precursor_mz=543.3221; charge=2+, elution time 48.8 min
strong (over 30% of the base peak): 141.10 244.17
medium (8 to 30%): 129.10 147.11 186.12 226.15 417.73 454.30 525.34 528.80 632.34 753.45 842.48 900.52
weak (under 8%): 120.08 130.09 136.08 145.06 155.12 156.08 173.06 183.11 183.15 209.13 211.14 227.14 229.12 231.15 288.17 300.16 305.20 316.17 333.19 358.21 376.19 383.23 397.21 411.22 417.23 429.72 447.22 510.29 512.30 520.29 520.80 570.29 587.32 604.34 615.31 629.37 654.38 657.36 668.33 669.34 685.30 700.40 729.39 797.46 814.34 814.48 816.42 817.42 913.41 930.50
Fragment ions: imm F = 120.08, y1-H2O = 129.10, y1-NH3 = 130.09, y1 = 147.11, PI-CO internal = 183.15, b1 = 186.12, PI internal = 211.14, y2-H2O = 226.15, y2-NH3 = 227.14, VE internal = 229.12, y2 = 244.17, VEA internal = 300.16, a2 = 305.20, b2-NH3 = 316.17, b2 = 333.19, FVE internal = 376.19, VEAP internal = 397.21, EAPI internal = 411.22, FVEA internal = 447.22, y4 = 454.30, y5 = 525.34, a5 = 604.34, b5-NH3 = 615.31, b5 = 632.34, y6 = 654.38, b6 = 729.39, y7 = 753.45, a7 = 814.48, b7 = 842.48, y8 = 900.52
Putative peptide: (cam)-KFVEAPIPK, probability 55%; K(cam)FVEAPIPK, probability 35%
The doubt is over which residue is modified.
Protein match: La-related protein 1-like (LOC113508673, A0A7E5X2W4)
Location: 144-152
Protein's organism: Trichoplusia ni
Precursor neutral mass: 1084.630 Da

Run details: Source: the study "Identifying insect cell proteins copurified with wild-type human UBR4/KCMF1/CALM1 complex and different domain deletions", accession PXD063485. In terms of species, the sample is from Trichoplusia ni. Sample details: strain: High Five cells; material: purified recombinant human UBR4/KCMF1/CALM1 complex with copurified insect proteins; extract: HisTrap affinity and size-exclusion purification. Protease for the digest: trypsin. The instrument was Orbitrap Exploris 480, and the fragmentation method was HCD.